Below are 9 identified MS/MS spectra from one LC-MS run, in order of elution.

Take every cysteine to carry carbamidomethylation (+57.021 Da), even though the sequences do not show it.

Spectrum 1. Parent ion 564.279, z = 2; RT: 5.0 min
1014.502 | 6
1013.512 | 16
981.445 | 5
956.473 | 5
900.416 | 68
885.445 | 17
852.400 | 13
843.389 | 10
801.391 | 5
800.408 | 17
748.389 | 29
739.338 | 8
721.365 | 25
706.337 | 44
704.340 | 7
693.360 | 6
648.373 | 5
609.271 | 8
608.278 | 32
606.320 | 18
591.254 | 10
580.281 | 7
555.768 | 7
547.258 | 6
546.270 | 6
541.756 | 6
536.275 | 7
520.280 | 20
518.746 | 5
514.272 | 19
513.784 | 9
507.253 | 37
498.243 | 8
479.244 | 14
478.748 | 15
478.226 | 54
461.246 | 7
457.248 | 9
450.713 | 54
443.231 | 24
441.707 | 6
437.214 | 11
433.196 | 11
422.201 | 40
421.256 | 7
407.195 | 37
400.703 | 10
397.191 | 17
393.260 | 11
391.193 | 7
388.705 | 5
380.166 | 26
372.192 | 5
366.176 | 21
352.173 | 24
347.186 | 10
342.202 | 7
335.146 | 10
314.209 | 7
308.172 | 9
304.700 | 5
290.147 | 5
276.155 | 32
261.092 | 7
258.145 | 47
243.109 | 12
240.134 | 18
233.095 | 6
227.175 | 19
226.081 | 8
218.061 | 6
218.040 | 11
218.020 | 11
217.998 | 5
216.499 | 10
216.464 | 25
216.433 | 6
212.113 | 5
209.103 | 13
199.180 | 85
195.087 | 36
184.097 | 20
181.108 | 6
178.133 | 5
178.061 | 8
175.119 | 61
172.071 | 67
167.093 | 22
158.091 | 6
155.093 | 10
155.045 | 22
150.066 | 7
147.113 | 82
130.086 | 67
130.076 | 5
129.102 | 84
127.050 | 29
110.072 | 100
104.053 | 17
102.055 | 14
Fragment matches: {"y1 +K": 147.113, "y2 +E": 276.155, "y3 +M": 407.195, "y4 +I": 520.280, "y5 +K(+100.02)": 748.389, "y6 +H": 885.445, "y6(2+)": 443.231, "y7(2+) +A": 478.748, "b2 +GN": 172.071, "b3 +A": 243.109, "b4 +H": 380.166, "b5 +K(+100.02)": 608.278, "b6 +I": 721.365, "b7 +M": 852.400, "b8 +E": 981.445, "y1-H2O": 129.102, "y1-NH3": 130.086, "y2-H2O": 258.145, "b2-NH3": 155.045, "b3-NH3": 226.081, "b5-NH3": 591.254, "b6-NH3": 704.340, "a4": 352.173, "a5": 580.281, "precursor-NH3(2+)": 555.768, "AHK(+100.02) internal": 437.214, "immonium E": 102.055, "immonium M": 104.053, "immonium H": 110.072}
Putative peptide: GNAHK(+100.02)IMEK - 0.99
Bonds covered: 7 of 8 | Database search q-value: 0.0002

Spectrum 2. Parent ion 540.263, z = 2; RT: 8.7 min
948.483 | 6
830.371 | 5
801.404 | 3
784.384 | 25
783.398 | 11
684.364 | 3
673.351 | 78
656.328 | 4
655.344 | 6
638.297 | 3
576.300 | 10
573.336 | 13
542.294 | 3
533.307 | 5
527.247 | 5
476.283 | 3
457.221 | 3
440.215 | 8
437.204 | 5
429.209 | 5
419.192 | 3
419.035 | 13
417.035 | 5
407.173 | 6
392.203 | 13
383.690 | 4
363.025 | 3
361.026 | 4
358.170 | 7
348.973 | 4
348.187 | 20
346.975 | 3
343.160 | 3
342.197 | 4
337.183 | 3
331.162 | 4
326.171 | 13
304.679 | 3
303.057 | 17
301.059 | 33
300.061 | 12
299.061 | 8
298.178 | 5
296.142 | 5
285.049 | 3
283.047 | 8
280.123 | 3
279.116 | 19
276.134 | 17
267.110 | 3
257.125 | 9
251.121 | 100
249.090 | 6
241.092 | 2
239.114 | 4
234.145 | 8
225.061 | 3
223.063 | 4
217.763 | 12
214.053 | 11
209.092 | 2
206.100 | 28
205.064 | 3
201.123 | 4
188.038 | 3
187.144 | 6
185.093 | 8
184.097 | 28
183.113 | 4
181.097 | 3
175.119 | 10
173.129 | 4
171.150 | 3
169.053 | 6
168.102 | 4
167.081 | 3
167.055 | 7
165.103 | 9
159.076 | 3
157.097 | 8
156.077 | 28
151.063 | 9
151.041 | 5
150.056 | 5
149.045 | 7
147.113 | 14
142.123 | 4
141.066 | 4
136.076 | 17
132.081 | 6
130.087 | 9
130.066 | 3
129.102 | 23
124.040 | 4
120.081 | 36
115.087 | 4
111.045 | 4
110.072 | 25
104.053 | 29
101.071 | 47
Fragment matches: {"y1 +K": 147.113, "y2 +S": 234.145, "y3 +N": 348.187, "y4 +K(+100.02)": 576.300, "y5 +P": 673.351, "y5(2+)": 337.183, "y6 +Q": 801.404, "y7 +F": 948.483, "b2 +MF": 279.116, "b3 +Q": 407.173, "y1-H2O": 129.102, "y1-NH3": 130.087, "y3-NH3": 331.162, "y5-H2O": 655.344, "y5-NH3": 656.328, "y6-H2O": 783.398, "y6-NH3": 784.384, "y6-H2O(2+)": 392.203, "a2": 251.121, "PK(+100.02)N internal": 440.215, "PK(+100.02)NS internal": 527.247, "immonium Q": 101.071, "immonium M": 104.053, "immonium F": 120.081}
Putative peptide: MFQPK(+100.02)NSK - 0.99
Bonds covered: 7 of 7 | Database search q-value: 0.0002

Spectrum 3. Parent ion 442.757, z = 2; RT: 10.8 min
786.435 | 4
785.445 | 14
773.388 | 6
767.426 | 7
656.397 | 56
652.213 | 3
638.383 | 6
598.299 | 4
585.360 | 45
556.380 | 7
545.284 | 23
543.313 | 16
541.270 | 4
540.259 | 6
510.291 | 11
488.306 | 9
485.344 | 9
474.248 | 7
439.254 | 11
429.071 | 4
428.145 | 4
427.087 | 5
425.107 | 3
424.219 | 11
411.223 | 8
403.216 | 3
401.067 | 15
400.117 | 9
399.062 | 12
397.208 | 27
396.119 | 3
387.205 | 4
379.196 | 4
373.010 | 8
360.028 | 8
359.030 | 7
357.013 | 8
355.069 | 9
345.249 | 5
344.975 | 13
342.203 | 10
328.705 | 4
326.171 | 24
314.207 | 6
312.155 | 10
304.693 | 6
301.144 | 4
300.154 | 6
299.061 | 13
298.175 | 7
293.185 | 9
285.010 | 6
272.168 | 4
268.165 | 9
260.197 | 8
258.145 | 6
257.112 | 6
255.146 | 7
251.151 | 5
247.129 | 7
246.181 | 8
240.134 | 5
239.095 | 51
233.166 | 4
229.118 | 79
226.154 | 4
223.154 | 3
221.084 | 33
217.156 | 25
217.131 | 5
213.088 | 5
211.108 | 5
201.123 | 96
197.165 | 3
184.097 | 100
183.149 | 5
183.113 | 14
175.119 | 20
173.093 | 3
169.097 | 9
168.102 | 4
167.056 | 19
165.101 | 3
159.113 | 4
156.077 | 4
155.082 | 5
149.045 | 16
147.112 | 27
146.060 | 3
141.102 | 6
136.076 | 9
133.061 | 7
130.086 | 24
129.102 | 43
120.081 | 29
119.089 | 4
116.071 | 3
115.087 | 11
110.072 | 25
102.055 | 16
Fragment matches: {"y1 +K": 147.112, "y2 +L": 260.197, "y3 +K(+100.02)": 488.306, "y4 +P": 585.360, "y4(2+)": 293.185, "y5 +A": 656.397, "y5(2+)": 328.705, "y6 +E": 785.445, "b2 +VE": 229.118, "b3 +A": 300.154, "b4 +P": 397.208, "y1-H2O": 129.102, "y1-NH3": 130.086, "y6-H2O": 767.426, "b2-H2O": 211.108, "b4-H2O": 379.196, "a2": 201.123, "PK(+100.02)L internal": 439.254, "APK(+100.02)L internal": 510.291, "immonium E": 102.055}
Putative peptide: VEAPK(+100.02)LK - 0.99
Bonds covered: 6 of 6 | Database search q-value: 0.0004

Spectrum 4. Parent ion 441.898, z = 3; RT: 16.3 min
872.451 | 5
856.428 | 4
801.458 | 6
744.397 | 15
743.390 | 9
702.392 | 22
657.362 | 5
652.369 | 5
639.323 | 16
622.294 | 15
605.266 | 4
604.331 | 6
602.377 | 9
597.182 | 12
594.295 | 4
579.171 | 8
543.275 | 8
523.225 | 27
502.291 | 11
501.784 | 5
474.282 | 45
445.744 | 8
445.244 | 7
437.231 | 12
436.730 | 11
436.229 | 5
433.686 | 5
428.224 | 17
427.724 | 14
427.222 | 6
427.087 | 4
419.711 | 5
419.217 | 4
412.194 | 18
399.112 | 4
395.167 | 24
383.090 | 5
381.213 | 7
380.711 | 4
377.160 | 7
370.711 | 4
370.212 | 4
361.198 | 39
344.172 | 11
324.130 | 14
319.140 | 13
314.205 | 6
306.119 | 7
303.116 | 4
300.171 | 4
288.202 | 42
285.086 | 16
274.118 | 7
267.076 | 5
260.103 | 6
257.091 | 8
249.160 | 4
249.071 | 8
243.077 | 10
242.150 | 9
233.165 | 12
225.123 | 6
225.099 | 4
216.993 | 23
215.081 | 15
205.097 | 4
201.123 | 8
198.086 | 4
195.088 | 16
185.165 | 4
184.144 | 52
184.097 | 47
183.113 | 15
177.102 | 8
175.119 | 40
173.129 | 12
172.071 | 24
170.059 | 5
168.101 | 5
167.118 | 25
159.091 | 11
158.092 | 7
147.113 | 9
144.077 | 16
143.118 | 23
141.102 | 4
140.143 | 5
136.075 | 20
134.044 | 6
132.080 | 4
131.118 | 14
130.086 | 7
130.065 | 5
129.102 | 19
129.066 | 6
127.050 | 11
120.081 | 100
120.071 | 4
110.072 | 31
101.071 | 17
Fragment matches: {"y1 +R": 175.119, "y2 +W": 361.198, "y3 +I": 474.282, "y4 +K(+100.02)": 702.392, "y5 +V": 801.458, "b2 +HG": 195.088, "b3 +E": 324.130, "b4 +A": 395.167, "b4(2+)": 198.086, "b5 +Q": 523.225, "b6 +V": 622.294, "y1-NH3": 158.092, "y2-NH3": 344.172, "b3-H2O": 306.119, "b4-H2O": 377.160, "b6-NH3": 605.266, "a6": 594.295, "immonium Q": 101.071, "immonium H": 110.072, "immonium W": 159.091}
Putative peptide: HGEAQVK(+100.02)IWR - 0.99
Bonds covered: 8 of 9 | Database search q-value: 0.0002

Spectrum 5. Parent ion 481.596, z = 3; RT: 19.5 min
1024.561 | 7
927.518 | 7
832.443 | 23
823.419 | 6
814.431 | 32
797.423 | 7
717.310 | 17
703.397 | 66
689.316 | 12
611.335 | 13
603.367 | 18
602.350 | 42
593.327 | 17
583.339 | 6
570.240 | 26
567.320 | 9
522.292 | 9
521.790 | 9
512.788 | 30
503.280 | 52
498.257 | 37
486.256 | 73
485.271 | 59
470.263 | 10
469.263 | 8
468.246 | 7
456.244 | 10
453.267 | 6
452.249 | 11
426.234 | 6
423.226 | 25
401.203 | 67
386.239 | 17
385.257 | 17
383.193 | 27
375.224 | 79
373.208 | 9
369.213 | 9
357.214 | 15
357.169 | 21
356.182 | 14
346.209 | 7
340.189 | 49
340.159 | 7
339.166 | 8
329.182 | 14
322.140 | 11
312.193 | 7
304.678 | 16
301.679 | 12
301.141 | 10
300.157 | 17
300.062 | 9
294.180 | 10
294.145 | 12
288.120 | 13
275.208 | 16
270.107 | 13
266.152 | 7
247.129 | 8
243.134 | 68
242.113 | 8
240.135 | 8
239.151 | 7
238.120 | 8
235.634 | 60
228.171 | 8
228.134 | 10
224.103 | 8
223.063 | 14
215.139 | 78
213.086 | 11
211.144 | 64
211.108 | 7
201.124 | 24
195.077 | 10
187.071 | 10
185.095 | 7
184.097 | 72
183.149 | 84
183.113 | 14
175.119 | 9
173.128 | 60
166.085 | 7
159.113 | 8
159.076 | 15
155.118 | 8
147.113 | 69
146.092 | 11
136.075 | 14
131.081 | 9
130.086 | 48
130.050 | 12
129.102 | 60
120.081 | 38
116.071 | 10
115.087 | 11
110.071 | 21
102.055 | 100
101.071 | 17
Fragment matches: {"y1 +K": 147.113, "y2 +K(+100.02)": 375.224, "y3 +Q": 503.280, "y4 +V": 602.350, "y4(2+)": 301.679, "y5 +T": 703.397, "y6 +E": 832.443, "y8(2+) +PL": 521.790, "b2 +IE": 243.134, "b3 +G": 300.157, "b4 +T": 401.203, "b5 +P": 498.257, "b6 +L": 611.335, "y1-H2O": 129.102, "y1-NH3": 130.086, "y2-H2O": 357.214, "y3-H2O": 485.271, "y3-NH3": 486.256, "y6-H2O": 814.431, "y7-H2O": 927.518, "y8-H2O": 1024.561, "y8-H2O(2+)": 512.788, "b4-H2O": 383.193, "b6-H2O": 593.327, "b8-H2O": 823.419, "a2": 215.139, "a4": 373.208, "a5": 470.263, "EGT-H2O internal": 270.107, "EGT internal": 288.120, "TPL-H2O internal": 294.180, "TPL internal": 312.193, "TVQ internal": 329.182, "PLE internal": 340.189, "GTPL internal": 369.213, "VQK(+100.02) internal": 456.244, "immonium Q": 101.071, "immonium E": 102.055, "y8(2+) isotope": 522.292}
Putative peptide: IEGTPLETVQK(+100.02)K - 0.99
Bonds covered: 10 of 11 | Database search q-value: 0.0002

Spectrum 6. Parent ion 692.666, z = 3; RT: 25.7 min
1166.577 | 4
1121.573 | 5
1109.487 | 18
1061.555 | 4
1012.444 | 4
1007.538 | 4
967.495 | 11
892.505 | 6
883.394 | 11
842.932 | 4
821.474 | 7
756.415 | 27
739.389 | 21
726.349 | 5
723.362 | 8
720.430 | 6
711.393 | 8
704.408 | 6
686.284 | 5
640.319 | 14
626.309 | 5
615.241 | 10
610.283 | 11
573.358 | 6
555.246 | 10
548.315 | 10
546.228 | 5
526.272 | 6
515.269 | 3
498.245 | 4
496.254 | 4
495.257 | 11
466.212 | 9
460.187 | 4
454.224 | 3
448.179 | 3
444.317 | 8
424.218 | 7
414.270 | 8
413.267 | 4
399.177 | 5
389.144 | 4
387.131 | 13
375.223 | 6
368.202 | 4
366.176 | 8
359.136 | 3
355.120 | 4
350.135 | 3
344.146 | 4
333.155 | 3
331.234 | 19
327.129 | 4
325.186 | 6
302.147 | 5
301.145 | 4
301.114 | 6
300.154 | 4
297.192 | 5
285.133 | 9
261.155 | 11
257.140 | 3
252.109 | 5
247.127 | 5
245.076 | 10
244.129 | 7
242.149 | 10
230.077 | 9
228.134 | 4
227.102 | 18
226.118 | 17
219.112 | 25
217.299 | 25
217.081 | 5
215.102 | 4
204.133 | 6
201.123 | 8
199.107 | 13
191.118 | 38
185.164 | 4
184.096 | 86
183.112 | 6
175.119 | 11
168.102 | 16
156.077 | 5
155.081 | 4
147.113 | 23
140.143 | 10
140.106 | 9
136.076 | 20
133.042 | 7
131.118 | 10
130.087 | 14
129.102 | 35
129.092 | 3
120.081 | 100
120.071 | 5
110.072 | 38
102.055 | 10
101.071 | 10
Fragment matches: {"y1 +K": 147.113, "y2 +N": 261.155, "y3 +Y": 424.218, "y4 +A": 495.257, "y5 +D": 610.283, "y6 +L": 723.362, "y7 +C": 883.394, "y8 +E": 1012.444, "y9 +P": 1109.487, "y9(2+)": 555.246, "b2 +LQ": 242.149, "b4 +FH": 526.272, "b5 +N": 640.319, "b6 +V": 739.389, "b7 +K(+100.02)": 967.495, "y1-H2O": 129.102, "y1-NH3": 130.087, "y2-NH3": 244.129, "a6": 711.393, "LDA internal": 300.154, "DAY internal": 350.135, "PEC internal": 387.131, "FHN internal": 399.177, "CLDA internal": 460.187, "FHNV internal": 498.245, "K(+100.02)PEC internal": 615.241, "PECLDA internal": 686.284, "immonium Q": 101.071, "immonium E": 102.055, "immonium H": 110.072, "immonium F": 120.081, "immonium C(cam)": 133.042, "immonium Y": 136.076}
Putative peptide: LQFHNVK(+100.02)PECLDAYNK - 0.99
Bonds covered: 13 of 15 | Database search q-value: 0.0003

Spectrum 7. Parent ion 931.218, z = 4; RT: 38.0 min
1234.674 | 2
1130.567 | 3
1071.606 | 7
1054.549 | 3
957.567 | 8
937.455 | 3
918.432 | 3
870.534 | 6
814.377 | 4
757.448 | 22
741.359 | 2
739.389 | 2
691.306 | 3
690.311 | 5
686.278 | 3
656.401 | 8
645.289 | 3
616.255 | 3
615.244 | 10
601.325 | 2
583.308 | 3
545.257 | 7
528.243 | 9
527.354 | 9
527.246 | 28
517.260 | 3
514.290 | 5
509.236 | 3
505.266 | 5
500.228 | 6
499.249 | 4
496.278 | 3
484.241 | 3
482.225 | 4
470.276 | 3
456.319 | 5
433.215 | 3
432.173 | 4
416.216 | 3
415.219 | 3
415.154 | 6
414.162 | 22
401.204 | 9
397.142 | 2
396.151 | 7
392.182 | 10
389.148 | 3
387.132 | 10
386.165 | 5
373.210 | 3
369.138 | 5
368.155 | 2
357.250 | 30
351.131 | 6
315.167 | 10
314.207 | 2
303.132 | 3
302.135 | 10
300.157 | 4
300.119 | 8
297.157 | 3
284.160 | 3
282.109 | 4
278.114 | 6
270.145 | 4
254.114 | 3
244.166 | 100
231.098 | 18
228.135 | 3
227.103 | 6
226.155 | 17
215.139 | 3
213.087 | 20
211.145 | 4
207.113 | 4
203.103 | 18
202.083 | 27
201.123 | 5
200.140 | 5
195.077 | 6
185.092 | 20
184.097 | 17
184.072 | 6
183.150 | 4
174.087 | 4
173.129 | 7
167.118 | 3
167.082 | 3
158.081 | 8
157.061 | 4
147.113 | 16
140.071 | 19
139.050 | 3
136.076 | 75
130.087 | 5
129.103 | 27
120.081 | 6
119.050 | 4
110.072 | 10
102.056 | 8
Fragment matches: {"y1 +K": 147.113, "y2 +P": 244.166, "y3 +L": 357.250, "y4 +V": 456.319, "y5 +A": 527.354, "y6 +E": 656.401, "y7 +T": 757.448, "y8 +L": 870.534, "y9 +S": 957.567, "y10 +N": 1071.606, "y11 +Y": 1234.674, "b2 +ET": 231.098, "b4 +SN": 432.173, "b5 +L": 545.257, "y1-H2O": 129.103, "y1-NH3": 130.087, "y2-H2O": 226.155, "y9-H2O(2+)": 470.276, "b2-H2O": 213.087, "b3-H2O": 300.119, "b4-H2O": 414.162, "b5-H2O": 527.246, "b6-H2O": 690.311, "a1": 102.056, "a2": 203.103, "a5": 517.260, "SL-CO internal": 173.129, "SN-CO internal": 174.087, "LP-CO internal": 183.150, "SN-H2O internal": 184.072, "NL-CO internal": 200.140, "SL internal": 201.123, "SN internal": 202.083, "LP internal": 211.145, "LT internal": 215.139, "PE internal": 227.103, "NL internal": 228.135, "YN internal": 278.114, "SNL-H2O internal": 297.157, "LDA internal": 300.157, "TEA internal": 302.135, "TSN internal": 303.132, "SNL internal": 315.167, "PEC internal": 387.132, "CLD internal": 389.148, "YK(+100.02) internal": 392.182, "TEAV internal": 401.204, "LTEA internal": 415.219, "TSNL internal": 416.216, "LYK(+100.02) internal": 505.266, "PECLD internal": 615.244, "PECLDA internal": 686.278, "immonium H": 110.072, "immonium F": 120.081, "immonium Y": 136.076}
Putative peptide: ETSNLYK(+100.02)IQFHNVKPECLDAYNSLTEAVLPK - 0.85
Bonds covered: 14 of 30 | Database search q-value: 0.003

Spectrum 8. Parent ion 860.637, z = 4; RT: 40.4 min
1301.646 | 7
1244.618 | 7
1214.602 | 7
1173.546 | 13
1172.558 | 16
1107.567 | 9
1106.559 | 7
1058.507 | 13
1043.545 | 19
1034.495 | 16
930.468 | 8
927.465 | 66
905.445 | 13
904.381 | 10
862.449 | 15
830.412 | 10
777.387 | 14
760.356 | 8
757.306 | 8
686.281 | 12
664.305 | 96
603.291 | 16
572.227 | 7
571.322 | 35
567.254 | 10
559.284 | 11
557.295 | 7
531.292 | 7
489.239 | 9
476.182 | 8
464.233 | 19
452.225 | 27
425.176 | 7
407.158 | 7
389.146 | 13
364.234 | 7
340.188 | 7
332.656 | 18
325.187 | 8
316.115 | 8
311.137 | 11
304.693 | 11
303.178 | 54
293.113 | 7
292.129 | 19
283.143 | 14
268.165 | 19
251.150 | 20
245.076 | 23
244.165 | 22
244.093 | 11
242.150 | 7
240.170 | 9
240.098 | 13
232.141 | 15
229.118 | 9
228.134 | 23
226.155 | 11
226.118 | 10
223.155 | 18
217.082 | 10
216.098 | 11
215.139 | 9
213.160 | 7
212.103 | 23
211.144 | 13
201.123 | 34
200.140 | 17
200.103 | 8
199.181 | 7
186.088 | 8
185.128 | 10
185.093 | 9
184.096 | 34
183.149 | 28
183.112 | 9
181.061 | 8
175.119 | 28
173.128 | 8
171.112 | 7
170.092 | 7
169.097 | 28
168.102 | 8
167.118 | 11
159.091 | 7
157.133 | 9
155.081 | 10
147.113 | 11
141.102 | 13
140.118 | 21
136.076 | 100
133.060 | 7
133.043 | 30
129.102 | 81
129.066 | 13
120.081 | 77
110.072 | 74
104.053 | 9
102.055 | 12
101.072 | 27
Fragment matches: {"y1 +R": 175.119, "y3 +YN": 452.225, "y4 +D": 567.254, "y5 +P": 664.305, "y5(2+)": 332.656, "y6 +L": 777.387, "y7 +Q": 905.445, "y8 +E": 1034.495, "y10 +PI": 1244.618, "y11 +G": 1301.646, "y17(2+)": 930.468, "b2 +DI": 229.118, "b3 +C": 389.146, "b4 +S": 476.182, "y6-NH3": 760.356, "b5-H2O": 686.281, "b6-H2O(2+)": 425.176, "a2": 201.123, "VAG internal": 228.134, "AVA internal": 242.150, "PAV internal": 268.165, "AGY internal": 292.129, "PIE internal": 340.188, "YDQ internal": 407.158, "PAVAGY internal": 559.284, "immonium Q": 101.072, "immonium E": 102.055, "immonium F": 120.081, "immonium C(cam)": 133.043, "immonium Y": 136.076}
Putative peptide: DICSK(+100.02)YFYDQCPAVAGYGPIEQLPDYNR - 0.90
Bonds covered: 13 of 27 | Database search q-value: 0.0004

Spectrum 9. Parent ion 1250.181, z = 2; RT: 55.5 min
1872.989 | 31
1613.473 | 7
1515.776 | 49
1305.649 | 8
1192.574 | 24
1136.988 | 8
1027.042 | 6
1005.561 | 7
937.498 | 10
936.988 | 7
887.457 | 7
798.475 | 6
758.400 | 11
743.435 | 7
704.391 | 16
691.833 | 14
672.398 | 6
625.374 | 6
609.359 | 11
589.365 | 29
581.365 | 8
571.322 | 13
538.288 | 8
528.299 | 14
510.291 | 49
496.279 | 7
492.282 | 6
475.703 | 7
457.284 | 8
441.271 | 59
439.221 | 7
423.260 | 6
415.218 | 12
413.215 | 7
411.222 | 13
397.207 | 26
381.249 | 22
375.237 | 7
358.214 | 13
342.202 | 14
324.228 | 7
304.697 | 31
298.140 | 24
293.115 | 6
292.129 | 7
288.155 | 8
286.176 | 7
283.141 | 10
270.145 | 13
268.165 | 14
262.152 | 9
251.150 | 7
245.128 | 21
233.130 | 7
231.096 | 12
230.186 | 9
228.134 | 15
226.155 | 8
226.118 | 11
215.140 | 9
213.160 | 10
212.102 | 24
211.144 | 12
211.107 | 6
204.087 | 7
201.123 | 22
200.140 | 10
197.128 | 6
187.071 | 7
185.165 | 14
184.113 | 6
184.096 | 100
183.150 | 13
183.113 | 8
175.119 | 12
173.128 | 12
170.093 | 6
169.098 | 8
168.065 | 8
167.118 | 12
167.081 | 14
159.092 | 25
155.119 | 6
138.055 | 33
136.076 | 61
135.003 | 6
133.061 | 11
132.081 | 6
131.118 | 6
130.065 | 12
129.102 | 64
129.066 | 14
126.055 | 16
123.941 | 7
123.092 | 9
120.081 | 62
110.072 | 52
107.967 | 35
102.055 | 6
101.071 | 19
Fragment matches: {"y1 +R": 175.119, "y2 +S": 262.152, "y3 +L": 375.237, "y5 +TI": 589.365, "y6 +D": 704.391, "y11": 1192.574, "y12 +L": 1305.649, "y14 +PL": 1515.776, "y14(2+)": 758.400, "y17 +PFL": 1872.989, "y17(2+)": 936.988, "b2 +VL": 213.160, "b3 +K(+100.02)": 441.271, "b4 +S": 528.299, "y2-NH3": 245.128, "y3-NH3": 358.214, "b3-H2O": 423.260, "b4-H2O": 510.291, "b5-H2O": 609.359, "a2": 185.165, "LGG internal": 228.134, "LPL internal": 324.228, "PLLG internal": 381.249, "K(+100.02)SV-H2O internal": 397.207, "K(+100.02)SV internal": 415.218, "VPFL internal": 457.284, "immonium F": 120.081, "y17(2+) isotope": 937.498}
Putative peptide: VLK(+100.02)SVPFLPLLGGCVDDTILSR - 0.99
Bonds covered: 12 of 21 | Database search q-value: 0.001

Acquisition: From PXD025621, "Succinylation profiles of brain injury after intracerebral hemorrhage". Species of origin: Mus musculus. The study asks how lysine succinylation of brain proteins changes after intracerebral hemorrhage in mice. Hemorrhage was induced by collagenase injection into the left striatum, with saline-injected sham controls. Brain tissue was taken 3 days later for label-free quantitative succinylproteomics, with three biological replicates per group. Experimental condition: strain: C57BL/6; material: brain tissue; treatment: sham (saline injection); time: 3 days after surgery; extract: succinyllysine-enriched peptides. The sample was digested using trypsin. Setup: Q Exactive HF, HCD.